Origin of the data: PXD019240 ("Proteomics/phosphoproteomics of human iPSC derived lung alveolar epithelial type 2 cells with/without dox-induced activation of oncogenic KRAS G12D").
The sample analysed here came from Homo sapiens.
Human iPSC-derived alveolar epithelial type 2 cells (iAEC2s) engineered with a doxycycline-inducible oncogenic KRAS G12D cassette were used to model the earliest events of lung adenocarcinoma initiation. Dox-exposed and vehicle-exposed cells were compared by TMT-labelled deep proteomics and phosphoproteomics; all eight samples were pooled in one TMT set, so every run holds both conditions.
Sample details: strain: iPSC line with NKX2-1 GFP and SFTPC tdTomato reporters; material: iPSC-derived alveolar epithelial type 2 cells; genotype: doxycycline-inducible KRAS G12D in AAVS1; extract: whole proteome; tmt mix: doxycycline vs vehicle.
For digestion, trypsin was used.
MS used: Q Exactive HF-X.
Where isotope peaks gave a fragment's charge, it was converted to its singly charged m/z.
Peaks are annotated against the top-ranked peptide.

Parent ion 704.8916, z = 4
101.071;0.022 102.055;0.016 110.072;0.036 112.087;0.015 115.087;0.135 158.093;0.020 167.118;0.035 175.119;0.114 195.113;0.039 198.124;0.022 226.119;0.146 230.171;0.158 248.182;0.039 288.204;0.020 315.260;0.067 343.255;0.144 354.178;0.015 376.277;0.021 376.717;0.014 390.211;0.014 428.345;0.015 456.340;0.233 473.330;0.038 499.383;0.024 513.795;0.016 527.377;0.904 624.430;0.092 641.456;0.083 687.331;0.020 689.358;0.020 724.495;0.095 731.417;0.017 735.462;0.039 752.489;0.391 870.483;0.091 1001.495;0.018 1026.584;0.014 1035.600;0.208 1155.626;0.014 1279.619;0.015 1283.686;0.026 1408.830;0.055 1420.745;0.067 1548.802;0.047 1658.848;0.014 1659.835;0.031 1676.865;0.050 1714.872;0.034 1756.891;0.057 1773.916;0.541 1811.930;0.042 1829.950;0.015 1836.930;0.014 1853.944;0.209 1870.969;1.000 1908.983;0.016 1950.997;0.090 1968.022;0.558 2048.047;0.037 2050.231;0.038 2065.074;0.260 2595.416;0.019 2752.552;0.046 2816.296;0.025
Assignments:
y(1) +R: 175.119
y(4) +GSA: 390.211
y(10): 870.483
y(11) +R: 1026.584
y(11)++: 513.795
y(12) +E: 1155.626
y(13) +Q: 1283.686
y(14) +H: 1420.745
y(15) +Q: 1548.802
y(16) +Q: 1676.865
y(17) +P: 1773.916
y(18) +P: 1870.969
y(19) +P: 1968.022
y(20) +P: 2065.074
b(1) +(tmt)-I: 343.255
b(2) +L: 456.340
b(3) +A: 527.377
b(4) +P: 624.430
b(5) +Q: 752.489
y(1)-NH3: 158.093
y(16)-H2O: 1658.848
y(16)-NH3: 1659.835
y(17)-NH3: 1756.891
y(18)-NH3: 1853.944
y(19)-NH3: 1950.997
y(20)-NH3: 2048.047
b(5)-NH3: 735.462
a(1): 315.260
a(2): 428.345
a(3): 499.383
a(5): 724.495
int. PP-CO: 167.118
int. PP: 195.113
int. PQ-CO: 198.124
int. PQ: 226.119
int. PQQ: 354.178
immonium Q: 101.071
immonium E: 102.055
immonium H: 110.072
immonium R-NH3: 112.087
cleaved tag: 230.171
Sequences that fit:
* (tmt)-ILAPQPPPPQQHQERPGAAAIGSAR | 99%
Mods: a TMT 6/10/11-plex tag on the N-terminus | Chemical formula: C121[13C]4H203N38[15N]O35 | Intensity explained: 86% | Bonds covered: 17 of 24 | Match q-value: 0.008 | Source protein: Ataxin-2-like protein (ATXN2L, Q8WWM7) | Location: 76-100 | Protein's organism: Homo sapiens | Neutral mass: 2815.537 Da | Residues whose order the peaks leave open: P16-I21, G22-A24